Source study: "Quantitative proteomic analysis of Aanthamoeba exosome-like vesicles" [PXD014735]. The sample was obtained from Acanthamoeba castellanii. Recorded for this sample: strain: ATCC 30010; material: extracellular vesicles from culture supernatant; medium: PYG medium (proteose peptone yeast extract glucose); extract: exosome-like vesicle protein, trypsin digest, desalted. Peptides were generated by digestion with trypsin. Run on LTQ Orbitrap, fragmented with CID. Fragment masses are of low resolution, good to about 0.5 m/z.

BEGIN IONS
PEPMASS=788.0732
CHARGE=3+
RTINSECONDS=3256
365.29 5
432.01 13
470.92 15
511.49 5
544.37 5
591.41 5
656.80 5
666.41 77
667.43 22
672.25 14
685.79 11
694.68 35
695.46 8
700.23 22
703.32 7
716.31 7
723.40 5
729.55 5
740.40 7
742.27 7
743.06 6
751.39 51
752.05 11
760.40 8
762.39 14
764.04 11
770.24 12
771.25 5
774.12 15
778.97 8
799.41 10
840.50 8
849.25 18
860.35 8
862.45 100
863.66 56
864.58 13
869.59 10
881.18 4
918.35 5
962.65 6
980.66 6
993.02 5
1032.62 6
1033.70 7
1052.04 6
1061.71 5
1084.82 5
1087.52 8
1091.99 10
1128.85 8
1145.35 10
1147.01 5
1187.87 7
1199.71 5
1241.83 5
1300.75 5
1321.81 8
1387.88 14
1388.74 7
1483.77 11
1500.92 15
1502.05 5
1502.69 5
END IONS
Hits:
1. LQVETLNAEFNAGLPVPVQHAD (0.90)
Mods: none
Molecular formula: C105H164N28O34
Error: +0.5 ppm
Bonds covered: 6 of 21
Source protein: Chorismate mutase, putative (ACA1_069820, L8HDT6)
Observed mass: 2361.198 Da
Labelled peaks: 666.41 (y6), 862.45 (y8), 432.01 (y8^2), 1032.62 (y10), 869.59 (b8), 1387.88 (b13), 694.68 (b13^2), 1500.92 (b14), 751.39 (b14^2), 799.41 (b15^2), 849.25 (b16^2), 1199.71 (y12-18), 774.12 (y15-18^2), 980.66 (b9-18), 667.43 (y6 M+1), 1388.74 (b13 M+1), 1502.05 (b14 M+1)